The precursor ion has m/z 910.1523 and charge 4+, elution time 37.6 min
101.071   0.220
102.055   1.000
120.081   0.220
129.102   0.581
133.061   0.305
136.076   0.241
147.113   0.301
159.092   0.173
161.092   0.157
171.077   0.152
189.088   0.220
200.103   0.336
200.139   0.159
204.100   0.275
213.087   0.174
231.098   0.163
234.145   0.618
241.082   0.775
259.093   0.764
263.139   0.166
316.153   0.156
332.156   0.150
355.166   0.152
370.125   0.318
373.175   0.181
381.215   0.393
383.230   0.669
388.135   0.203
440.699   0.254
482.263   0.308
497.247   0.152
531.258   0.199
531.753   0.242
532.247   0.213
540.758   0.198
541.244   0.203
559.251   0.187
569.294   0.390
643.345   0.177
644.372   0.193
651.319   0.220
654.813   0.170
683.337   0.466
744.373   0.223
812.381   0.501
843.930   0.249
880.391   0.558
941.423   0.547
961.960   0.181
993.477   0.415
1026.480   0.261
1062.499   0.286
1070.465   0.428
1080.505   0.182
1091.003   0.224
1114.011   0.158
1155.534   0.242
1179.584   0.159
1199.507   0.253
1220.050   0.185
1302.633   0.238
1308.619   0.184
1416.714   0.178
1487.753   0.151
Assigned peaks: y1+ 147.113; y2+ 234.145; y3+ 381.215; y4+ 482.263; y5+ 569.294; y6+ 683.337; y7+ 812.381; y8+ 941.423; y9+ 1070.465; y10+ 1199.507; b6+ 651.319; b8+ 880.391; b8++ 440.699; b9+ 993.477; b9++ 497.247; b10+ 1080.505; b10++ 540.758; b11+ 1179.584; b12+ 1308.619; b12++ 654.813; b17++ 961.960; b18++ 1026.480; b19++ 1091.003; b20++ 1155.534; b21++ 1220.050; y1-H2O+ 129.102; b10-H2O+ 1062.499; b10-H2O++ 531.753; b10-NH3++ 532.247; a2+ 200.139; int ST-CO 161.092; int ST-H2O 171.077; int ST 189.088; int EE-CO 231.098; int EE-H2O 241.082; int EE 259.093; int DIS 316.153; int EEE-H2O 370.125; int EEE 388.135; immonium Q 101.071; immonium E 102.055; immonium F 120.081
Rank 1: NLQHGTNDISVEVEKEEEEEEEEEENSTFSK
Estimated confidence: confident, 99%
Other candidates: none
Share of listed intensity explained: 73%
Neutral mass: 3636.580 Da
Residues whose order the peaks leave open: N1-T6, N7-D8, V13-E17

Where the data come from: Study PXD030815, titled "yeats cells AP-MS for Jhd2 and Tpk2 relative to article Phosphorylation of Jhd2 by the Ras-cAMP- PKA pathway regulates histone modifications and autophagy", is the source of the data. The sample under study is from Saccharomyces cerevisiae. Experimental condition: material: affinity-purified protein complexes from cell lysate; medium: YPD rich medium; time: grown to OD600 1.0; extract: anti-FLAG or IgG bead affinity purification, on-bead trypsin digest. Cleaved with trypsin. Which instrument and fragmentation? Q Exactive HF and HCD.